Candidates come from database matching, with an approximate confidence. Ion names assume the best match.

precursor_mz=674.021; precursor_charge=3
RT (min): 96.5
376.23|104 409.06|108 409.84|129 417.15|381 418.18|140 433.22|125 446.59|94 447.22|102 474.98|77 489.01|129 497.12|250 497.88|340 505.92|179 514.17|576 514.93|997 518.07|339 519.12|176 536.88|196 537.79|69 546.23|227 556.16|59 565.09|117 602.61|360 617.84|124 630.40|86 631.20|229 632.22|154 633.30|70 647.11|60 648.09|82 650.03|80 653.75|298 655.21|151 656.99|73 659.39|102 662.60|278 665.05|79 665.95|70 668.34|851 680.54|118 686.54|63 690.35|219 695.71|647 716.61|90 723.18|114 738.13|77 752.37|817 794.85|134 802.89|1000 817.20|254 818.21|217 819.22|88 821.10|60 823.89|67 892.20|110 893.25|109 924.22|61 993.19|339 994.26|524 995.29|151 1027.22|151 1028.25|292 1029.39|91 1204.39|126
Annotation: 417.15 -> y3 +NQR, 518.07 -> y4 +T, 631.20 -> y5 +I, 817.20 -> y6 +W, 409.06 -> y6++, 1027.22 -> y8 +PI, 514.17 -> y8++, 565.09 -> y9++ +T, 665.05 -> y11++ +EA, 821.10 -> b4, 892.20 -> b5 +A, 993.19 -> b6 +T, 602.61 -> b8++ +PI, 695.71 -> b9++ +W, 752.37 -> b10++ +I, 802.89 -> b11++ +T, 418.18 -> y3 isotope
Best match: (+229.16)-FWEEATPIWITNQR - high
Mods: a TMT 6/10/11-plex tag on the N-terminus
Elemental formula: C92[13C]4H139N22[15N]O25
Bonds covered: 8 of 13
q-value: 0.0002
Protein match: Ectonucleotide pyrophosphatase/phosphodiesterase family member 5 (Enpp5, Q9EQG7)
Protein positions: 116-129
Species: Mus musculus
Neutral mass: 2019.041 Da
Residues the ladder does not order: F1-E3, P7-I8, N12-R14

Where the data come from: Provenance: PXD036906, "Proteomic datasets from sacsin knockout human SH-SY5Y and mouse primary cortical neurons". Sample organism: Mus musculus. The proteins had been digested by trypsin. Precursor fragmentation: CID. The fragment scans are low resolution (about ±0.5 m/z).